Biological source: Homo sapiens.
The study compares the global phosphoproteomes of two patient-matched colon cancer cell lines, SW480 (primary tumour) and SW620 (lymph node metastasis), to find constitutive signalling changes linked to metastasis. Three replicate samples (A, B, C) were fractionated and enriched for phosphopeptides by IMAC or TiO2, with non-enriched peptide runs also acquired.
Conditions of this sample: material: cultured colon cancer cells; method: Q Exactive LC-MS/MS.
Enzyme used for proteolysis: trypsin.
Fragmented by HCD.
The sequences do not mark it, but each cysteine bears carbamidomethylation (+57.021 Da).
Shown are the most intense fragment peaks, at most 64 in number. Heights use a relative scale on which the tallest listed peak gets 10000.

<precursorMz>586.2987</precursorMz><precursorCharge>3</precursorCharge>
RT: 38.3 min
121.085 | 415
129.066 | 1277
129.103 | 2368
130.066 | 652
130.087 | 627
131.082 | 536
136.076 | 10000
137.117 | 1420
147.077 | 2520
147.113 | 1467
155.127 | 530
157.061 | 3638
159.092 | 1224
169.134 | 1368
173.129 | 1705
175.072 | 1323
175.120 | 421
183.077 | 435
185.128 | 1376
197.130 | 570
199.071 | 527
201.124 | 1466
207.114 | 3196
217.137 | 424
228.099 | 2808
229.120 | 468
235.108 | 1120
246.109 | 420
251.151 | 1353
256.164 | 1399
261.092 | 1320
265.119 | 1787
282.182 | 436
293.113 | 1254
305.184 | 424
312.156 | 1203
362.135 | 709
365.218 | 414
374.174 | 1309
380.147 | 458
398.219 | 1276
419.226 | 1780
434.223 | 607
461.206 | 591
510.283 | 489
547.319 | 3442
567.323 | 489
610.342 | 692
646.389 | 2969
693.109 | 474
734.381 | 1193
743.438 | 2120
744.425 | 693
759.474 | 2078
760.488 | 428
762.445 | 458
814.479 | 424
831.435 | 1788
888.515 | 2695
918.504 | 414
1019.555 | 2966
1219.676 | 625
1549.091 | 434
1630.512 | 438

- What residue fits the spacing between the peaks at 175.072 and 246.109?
  The distance between the peaks is 71.037, which fits the residue mass of alanine (A), 71.037.

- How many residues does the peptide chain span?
  16 amino acid residues.

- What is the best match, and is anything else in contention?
  SSAYESLMEIVKNSAK
Certainty: secure
Other contenders: none

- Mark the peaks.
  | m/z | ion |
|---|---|
| 147.11 | y1 +K |
| 305.18 | y3 +SA |
| 419.23 | y4 +N |
| 547.32 | y5 +K |
| 646.39 | y6 +V |
| 759.47 | y7 +I |
| 888.52 | y8 +E |
| 1019.56 | y9 +M |
| 510.28 | y9^2 |
| 1219.68 | y11 +SL |
| 610.34 | y11^2 |
| 175.07 | b2 +SS |
| 246.11 | b3 +A |
| 129.10 | y1-18 |
| 130.09 | y1-17 |
| 201.12 | y2-17 |
| 157.06 | b2-18 |
| 228.10 | b3-18 |
| 147.08 | a2 |
| 207.11 | internal AY-28 |
| 235.11 | internal AY |
| 261.09 | internal ME |
| 265.12 | internal YE-28 |
| 293.11 | internal YE |
| 362.14 | internal YES-18 |
| 374.17 | internal LME |
| 380.15 | internal YES |
| 461.21 | internal ESLM |
| 136.08 | imm(Y) |

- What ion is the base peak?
  What appears at m/z 136.076 is imm(Y), namely the immonium ion of tyrosine.

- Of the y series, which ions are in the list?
  y1, y3, y4, y5, y6, y7, y8, y9 and y11.